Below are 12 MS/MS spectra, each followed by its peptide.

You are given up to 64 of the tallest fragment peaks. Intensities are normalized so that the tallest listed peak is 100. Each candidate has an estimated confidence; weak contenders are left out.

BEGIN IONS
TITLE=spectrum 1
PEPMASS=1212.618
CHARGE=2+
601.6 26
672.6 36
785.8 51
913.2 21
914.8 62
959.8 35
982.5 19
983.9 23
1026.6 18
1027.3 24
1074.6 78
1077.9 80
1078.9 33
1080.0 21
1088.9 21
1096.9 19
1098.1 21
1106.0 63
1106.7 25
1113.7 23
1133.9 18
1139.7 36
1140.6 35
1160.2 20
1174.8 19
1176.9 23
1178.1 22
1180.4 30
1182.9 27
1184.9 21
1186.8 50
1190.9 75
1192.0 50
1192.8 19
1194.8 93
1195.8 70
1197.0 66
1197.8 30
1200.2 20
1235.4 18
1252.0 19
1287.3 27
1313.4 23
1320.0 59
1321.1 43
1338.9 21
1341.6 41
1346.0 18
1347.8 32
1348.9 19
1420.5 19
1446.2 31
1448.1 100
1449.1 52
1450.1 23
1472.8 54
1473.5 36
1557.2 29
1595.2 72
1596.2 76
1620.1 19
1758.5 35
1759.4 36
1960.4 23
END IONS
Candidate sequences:
1. ITYSSDYFQELYELAVELIK | 99%
Assigned peaks:
* 601.6 = y5
* 672.6 = y6
* 785.8 = y7
* 914.8 = y8
* 1077.9 = y9
* 1190.9 = y10
* 1320.0 = y11
* 1448.1 = y12
* 1595.2 = y13
* 1960.4 = y16
* 1106.0 = y18^2+
* 1347.8 = b11
* 1096.9 = y18-H2O^2+
* 1078.9 = y9 isotope
* 1192.0 = y10 isotope
* 1321.1 = y11 isotope
* 1348.9 = b11 isotope
* 1449.1 = y12 isotope
* 1596.2 = y13 isotope

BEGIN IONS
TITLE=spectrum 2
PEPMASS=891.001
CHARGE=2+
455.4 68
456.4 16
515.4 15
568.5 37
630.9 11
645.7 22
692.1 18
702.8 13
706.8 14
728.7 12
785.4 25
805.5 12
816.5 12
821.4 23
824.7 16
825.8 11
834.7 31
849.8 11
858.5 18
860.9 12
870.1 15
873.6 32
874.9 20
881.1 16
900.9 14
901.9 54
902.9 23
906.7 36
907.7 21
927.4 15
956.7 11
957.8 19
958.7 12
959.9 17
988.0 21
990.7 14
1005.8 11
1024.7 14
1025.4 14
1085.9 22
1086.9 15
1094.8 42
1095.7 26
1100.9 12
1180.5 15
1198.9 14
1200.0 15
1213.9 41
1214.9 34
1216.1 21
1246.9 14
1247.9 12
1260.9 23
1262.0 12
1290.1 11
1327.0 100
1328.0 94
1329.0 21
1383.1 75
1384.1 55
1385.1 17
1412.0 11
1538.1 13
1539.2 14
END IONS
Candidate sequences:
1. LVLEGALQM[Oxidation]EIIPNPK | 99%
Assigned peaks:
* 568.5 = y5
* 957.8 = y8
* 1085.9 = y9
* 1198.9 = y10
* 728.7 = y13^2+
* 785.4 = y14^2+
* 834.7 = y15^2+
* 824.7 = b8
* 1100.9 = b10
* 1213.9 = b11
* 1538.1 = b14
* 455.4 = y4 or b4
* 1327.0 = y12 or b12
* 825.8 = b8 isotope
* 958.7 = y8 isotope
* 1086.9 = y9 isotope
* 1214.9 = b11 isotope
* 1539.2 = b14 isotope

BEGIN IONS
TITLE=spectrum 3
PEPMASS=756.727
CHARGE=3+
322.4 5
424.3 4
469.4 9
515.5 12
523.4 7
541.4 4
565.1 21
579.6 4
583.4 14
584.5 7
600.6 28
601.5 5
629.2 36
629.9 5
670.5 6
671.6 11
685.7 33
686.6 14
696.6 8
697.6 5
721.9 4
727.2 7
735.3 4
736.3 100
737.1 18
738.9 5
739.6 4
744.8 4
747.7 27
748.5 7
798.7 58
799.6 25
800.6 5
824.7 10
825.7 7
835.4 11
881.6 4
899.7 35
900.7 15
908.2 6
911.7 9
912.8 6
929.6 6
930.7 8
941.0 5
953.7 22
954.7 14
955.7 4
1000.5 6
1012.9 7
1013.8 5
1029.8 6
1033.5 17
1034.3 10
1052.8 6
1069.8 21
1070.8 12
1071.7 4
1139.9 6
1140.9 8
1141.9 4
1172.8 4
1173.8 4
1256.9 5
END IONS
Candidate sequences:
1. NHPDGFYVVVAGITPTPLGEGK | 90%
Assigned peaks:
* 798.7 = y8
* 899.7 = y9
* 1012.9 = y10
* 1069.8 = y11
* 1140.9 = y12
* 930.7 = b8
* 1029.8 = b9
* 515.5 = b9^2+
* 565.1 = b10^2+
* 1256.9 = b12
* 629.2 = b12^2+
* 685.7 = b13^2+
* 736.3 = b14^2+
* 835.4 = b16^2+
* 1033.5 = b20^2+
* 583.4 = y6-NH3
* 881.6 = y9-H2O
* 600.6 = y6 or b11^2+
* 799.6 = y8 isotope
* 900.7 = y9 isotope
* 1013.8 = y10 isotope
* 1070.8 = y11 isotope
* 1141.9 = y12 isotope

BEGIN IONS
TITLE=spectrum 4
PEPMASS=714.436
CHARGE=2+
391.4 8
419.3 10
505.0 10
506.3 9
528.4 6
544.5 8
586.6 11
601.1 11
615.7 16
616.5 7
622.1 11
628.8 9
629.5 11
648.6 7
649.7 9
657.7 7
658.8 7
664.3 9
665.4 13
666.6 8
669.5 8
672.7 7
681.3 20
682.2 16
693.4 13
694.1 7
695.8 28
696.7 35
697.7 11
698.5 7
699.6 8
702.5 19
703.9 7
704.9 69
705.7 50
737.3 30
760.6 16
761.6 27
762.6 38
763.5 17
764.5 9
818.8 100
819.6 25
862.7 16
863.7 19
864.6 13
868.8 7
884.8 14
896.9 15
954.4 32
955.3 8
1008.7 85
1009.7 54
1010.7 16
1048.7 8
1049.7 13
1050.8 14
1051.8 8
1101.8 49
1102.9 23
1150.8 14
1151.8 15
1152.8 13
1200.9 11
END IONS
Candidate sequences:
1. VKVPTFLVPATQK | 90%
Assigned peaks:
* 544.5 = y5
* 1101.8 = y10
* 1200.9 = y11
* 601.1 = y11^2+
* 884.8 = b8
* 704.9 = precursor-H2O^2+
* 1102.9 = y10 isotope

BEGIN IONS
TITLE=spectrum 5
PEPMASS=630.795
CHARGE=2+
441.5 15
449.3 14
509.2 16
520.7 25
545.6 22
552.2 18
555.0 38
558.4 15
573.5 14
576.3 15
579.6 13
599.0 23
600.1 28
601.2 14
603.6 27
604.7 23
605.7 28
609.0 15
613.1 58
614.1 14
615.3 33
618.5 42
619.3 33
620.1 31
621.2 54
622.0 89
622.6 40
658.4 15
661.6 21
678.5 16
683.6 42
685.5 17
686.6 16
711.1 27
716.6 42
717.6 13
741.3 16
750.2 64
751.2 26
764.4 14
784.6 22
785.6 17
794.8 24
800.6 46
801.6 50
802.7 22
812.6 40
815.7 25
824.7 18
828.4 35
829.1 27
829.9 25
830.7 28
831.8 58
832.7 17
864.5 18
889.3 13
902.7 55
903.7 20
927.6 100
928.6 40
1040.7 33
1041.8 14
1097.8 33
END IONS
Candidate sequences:
1. YGIDEYLEMK | 99%
Assigned peaks:
* 683.6 = y5
* 812.6 = y6
* 927.6 = y7
* 1040.7 = y8
* 1097.8 = y9
* 449.3 = b4
* 622.0 = precursor-H2O^2+
* 928.6 = y7 isotope
* 1041.8 = y8 isotope

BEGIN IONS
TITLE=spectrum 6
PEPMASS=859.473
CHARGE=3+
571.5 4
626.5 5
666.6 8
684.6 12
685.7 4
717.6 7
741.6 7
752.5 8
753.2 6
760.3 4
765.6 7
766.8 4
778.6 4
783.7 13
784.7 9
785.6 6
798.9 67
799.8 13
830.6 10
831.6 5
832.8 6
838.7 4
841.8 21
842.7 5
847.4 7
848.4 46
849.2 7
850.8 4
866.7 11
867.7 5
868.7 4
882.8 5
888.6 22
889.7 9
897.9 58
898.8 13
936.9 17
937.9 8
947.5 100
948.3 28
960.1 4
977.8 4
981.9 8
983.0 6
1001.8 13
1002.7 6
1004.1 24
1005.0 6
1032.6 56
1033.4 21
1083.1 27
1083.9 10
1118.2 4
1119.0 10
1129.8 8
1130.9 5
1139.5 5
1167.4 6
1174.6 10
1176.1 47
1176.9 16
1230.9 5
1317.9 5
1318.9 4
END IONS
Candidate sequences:
1. LLDATGIVVVPGSGFGQVPGTWHIR | 90%
Assigned peaks:
* 866.7 = y7
* 798.9 = y15^2+
* 848.4 = y16^2+
* 897.9 = y17^2+
* 947.5 = y18^2+
* 571.5 = b6
* 684.6 = b7
* 783.7 = b8
* 882.8 = b9
* 981.9 = b10
* 752.5 = y6-NH3
* 888.6 = y17-H2O^2+
* 666.6 = b7-H2O
* 685.7 = b7 isotope
* 867.7 = y7 isotope
* 983.0 = b10 isotope

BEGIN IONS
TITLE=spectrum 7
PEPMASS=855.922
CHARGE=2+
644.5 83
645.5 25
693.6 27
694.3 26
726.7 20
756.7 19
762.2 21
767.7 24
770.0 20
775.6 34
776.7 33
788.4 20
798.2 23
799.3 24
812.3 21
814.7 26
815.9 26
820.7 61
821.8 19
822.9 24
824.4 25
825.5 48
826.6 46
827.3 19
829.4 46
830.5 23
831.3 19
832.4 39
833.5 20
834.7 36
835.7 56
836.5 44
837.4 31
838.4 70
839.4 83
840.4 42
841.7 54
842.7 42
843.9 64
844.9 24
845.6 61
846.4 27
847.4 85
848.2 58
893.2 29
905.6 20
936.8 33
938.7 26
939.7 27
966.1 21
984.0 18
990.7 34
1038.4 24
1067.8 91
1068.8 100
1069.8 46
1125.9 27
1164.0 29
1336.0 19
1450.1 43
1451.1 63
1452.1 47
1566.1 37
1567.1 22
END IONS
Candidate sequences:
1. YRVENLYEGPLDDK | 90%
Assigned peaks:
* 644.5 = y6
* 936.8 = y8
* 1164.0 = y10
* 775.6 = b6
* 938.7 = b7
* 1067.8 = b8
* 1450.1 = b12

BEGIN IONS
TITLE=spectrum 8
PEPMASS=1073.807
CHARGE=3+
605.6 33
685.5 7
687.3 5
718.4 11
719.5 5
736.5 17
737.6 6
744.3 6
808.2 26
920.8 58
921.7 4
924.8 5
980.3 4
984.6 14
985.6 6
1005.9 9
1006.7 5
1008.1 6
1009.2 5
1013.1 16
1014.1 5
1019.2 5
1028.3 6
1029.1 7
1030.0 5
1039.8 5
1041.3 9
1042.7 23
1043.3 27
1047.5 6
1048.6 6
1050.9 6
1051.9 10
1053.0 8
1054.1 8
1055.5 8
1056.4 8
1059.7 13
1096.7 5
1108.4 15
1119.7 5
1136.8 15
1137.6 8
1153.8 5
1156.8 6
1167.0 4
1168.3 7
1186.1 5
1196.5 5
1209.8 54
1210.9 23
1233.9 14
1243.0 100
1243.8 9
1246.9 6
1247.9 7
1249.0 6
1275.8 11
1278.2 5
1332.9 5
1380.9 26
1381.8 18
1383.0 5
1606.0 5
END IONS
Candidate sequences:
1. MYQGAGGAPGDMPM[Oxidation]PGAGAGGYPGAGGGGAGAGAGAGPK | 85%
Assigned peaks:
* 685.5 = y9
* 984.6 = y14
* 1209.8 = y17
* 605.6 = y17^2+
* 744.3 = y20^2+
* 808.2 = y22^2+
* 920.8 = y25^2+
* 1042.7 = y27^2+
* 1108.4 = y28^2+
* 1243.0 = y31^2+
* 736.5 = b8
* 1136.8 = b12
* 1380.9 = b14
* 1606.0 = b17
* 924.8 = b21^2+
* 718.4 = b8-H2O
* 1119.7 = b12-NH3
* 1233.9 = b13 or y31-H2O^2+
* 737.6 = b8 isotope
* 985.6 = y14 isotope
* 1137.6 = b12 isotope
* 1210.9 = y17 isotope
* 1381.8 = b14 isotope

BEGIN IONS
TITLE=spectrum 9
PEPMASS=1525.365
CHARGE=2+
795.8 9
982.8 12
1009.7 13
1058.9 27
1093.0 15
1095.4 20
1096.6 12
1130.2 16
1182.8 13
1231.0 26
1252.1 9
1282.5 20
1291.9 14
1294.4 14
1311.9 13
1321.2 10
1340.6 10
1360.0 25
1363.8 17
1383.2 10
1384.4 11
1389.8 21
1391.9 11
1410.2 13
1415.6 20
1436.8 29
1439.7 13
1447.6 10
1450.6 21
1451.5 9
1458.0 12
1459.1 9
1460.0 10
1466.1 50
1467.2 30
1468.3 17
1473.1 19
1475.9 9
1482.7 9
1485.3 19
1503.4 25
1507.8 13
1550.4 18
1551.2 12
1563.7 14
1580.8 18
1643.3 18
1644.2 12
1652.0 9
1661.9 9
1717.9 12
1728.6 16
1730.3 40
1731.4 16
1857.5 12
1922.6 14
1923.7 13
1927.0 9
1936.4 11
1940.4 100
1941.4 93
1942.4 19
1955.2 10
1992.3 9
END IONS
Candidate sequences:
1. VQDLLLLDVTPLSLGLETAGGVM[Oxidation]TVLIPR | 90%
Assigned peaks:
* 1058.9 = y10
* 1231.0 = y12
* 1360.0 = y13
* 1473.1 = y14
* 1643.3 = y16
* 1730.3 = y17
* 1940.4 = y19
* 795.8 = b7
* 1009.7 = b9
* 1321.2 = b12
* 1992.3 = b19
* 1644.2 = y16 isotope
* 1731.4 = y17 isotope
* 1941.4 = y19 isotope

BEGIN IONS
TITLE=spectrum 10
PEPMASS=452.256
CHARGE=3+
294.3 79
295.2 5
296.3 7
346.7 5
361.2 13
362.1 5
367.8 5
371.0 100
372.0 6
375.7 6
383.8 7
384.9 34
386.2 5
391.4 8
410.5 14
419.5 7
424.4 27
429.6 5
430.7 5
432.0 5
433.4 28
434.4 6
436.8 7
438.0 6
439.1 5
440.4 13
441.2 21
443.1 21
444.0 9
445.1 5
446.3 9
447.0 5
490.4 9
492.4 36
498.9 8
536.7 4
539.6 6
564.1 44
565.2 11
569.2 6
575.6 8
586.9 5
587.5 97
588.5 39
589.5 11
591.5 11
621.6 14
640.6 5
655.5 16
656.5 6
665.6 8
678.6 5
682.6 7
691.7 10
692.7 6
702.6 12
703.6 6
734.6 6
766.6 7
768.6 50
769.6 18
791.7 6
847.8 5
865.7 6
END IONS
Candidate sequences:
1. LAHEIGFPVMIK | 90%
Assigned peaks:
* 391.4 = y3
* 490.4 = y4
* 587.5 = y5
* 734.6 = y6
* 791.7 = y7
* 768.6 = b7
* 384.9 = b7^2+
* 865.7 = b8
* 424.4 = b8-H2O^2+
* 294.3 = a3
* 433.4 = b8^2+ or b4-H2O
* 621.6 = y11^2+ or b6
* 588.5 = y5 isotope
* 769.6 = b7 isotope

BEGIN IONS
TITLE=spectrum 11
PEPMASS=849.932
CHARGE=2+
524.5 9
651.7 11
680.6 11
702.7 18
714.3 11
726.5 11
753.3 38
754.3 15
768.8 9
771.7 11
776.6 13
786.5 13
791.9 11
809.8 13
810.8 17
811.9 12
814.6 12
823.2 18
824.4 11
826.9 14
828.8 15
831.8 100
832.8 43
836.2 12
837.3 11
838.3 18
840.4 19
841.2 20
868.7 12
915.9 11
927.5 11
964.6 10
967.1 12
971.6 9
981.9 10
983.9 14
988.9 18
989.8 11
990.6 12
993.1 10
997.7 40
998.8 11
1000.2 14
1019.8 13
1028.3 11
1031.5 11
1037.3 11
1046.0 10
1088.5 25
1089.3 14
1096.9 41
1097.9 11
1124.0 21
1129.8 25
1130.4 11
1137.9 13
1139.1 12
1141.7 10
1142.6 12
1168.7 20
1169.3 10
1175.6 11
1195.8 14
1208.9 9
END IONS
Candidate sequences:
1. LGADFVVESTGVFTEK | 90%
Assigned peaks:
* 524.5 = y4
* 680.6 = y6
* 868.7 = y8
* 997.7 = y9
* 1096.9 = y10
* 1195.8 = y11
* 702.7 = b7
* 831.8 = b8
* 1019.8 = b10
* 841.2 = precursor-H2O^2+
* 832.8 = b8 isotope
* 998.8 = y9 isotope
* 1097.9 = y10 isotope

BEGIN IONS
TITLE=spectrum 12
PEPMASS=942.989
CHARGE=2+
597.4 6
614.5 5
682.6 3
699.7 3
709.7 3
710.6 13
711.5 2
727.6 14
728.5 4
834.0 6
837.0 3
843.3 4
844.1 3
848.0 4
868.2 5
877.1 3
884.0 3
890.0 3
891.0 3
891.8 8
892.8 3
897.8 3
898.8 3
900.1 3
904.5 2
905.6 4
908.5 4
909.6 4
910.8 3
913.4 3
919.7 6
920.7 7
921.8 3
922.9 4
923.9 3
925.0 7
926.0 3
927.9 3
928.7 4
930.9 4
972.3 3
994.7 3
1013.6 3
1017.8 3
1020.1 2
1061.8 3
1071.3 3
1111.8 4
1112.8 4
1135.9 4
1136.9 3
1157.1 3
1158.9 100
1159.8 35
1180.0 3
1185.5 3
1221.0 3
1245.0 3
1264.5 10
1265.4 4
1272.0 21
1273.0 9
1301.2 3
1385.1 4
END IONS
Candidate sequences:
1. NGAEEILPLGPLTEFER | 90%
Assigned peaks:
* 891.8 = y7
* 1061.8 = y9
* 1158.9 = y10
* 1272.0 = y11
* 1385.1 = y12
* 614.5 = b6
* 727.6 = b7
* 994.7 = b10
* 597.4 = b6-NH3
* 709.7 = b7-H2O
* 710.6 = b7-NH3
* 919.7 = b9-H2O
* 920.7 = b9-NH3
* 699.7 = a7
* 711.5 = b7-NH3 isotope
* 728.5 = b7 isotope
* 892.8 = y7 isotope
* 921.8 = b9-NH3 isotope
* 1159.8 = y10 isotope
* 1273.0 = y11 isotope

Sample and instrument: Source organism: Selaginella moellendorffii. Proteins were subjected to digestion with trypsin. Source instrument: Orbitrap Fusion Lumos. Fragments were measured at unit resolution, so match them within 0.5 m/z.